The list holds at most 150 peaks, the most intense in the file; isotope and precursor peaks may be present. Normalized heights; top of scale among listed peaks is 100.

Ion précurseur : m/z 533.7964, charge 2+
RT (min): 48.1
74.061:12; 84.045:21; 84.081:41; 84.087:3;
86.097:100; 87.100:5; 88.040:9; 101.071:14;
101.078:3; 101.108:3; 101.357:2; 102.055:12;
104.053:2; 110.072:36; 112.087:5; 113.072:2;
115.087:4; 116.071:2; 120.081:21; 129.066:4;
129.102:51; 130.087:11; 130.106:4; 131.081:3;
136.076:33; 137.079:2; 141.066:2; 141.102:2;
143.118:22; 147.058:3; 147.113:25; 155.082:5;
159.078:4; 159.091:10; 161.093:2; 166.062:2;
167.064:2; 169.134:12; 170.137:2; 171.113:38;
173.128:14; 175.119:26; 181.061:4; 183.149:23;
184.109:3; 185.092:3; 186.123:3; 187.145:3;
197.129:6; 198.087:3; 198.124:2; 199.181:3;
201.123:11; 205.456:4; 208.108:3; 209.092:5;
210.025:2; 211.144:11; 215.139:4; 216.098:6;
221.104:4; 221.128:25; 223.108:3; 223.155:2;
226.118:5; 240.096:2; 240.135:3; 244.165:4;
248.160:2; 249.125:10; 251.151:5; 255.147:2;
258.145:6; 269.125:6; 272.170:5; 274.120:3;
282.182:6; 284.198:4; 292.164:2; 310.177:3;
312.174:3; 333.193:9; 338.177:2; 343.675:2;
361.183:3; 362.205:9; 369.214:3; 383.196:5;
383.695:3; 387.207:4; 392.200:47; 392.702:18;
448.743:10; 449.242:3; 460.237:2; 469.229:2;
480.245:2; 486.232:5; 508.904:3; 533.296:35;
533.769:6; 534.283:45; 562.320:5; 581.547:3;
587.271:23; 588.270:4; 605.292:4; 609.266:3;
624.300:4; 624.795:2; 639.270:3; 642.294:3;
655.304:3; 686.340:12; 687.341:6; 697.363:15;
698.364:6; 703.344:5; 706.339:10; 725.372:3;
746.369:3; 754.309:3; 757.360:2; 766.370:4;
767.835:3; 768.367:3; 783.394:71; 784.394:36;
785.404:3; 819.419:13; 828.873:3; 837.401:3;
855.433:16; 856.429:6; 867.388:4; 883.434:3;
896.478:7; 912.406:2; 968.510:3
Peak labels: 175.119 y1 | 312.174 y2 | 587.271 y4 | 686.340 y5 | 343.675 y5(2+) | 783.394 y6 | 392.200 y6(2+) | 896.478 y7 | 448.743 y7(2+) | 171.113 b2 | 284.198 b3 | 766.370 y6-NH3 | 383.196 y6-H2O(2+) | 143.118 a2 | 74.061 T immonium | 86.097 L/I immonium | 110.072 H immonium | 112.087 R-NH3 immonium | 87.100 L/I immonium+i | 383.695 y6-H2O(2+)+i | 392.702 y6(2+)+i | 449.242 y7(2+)+i | 588.270 y4+i | 687.341 y5+i | 784.394 y6+i | 785.404 y6+2i
Candidate: AVLPVTC(pam)HR, fair
Measured neutral mass: 1065.578 Da

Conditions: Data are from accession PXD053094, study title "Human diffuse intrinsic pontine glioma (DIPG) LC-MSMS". The sample material stems from Homo sapiens. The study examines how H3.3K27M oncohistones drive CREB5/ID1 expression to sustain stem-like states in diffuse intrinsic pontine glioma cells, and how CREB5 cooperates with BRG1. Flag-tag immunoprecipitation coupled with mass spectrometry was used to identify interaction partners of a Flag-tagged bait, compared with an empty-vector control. Proteins were digested with trypsin. Instrument: Q Exactive HF (fragmentation by HCD).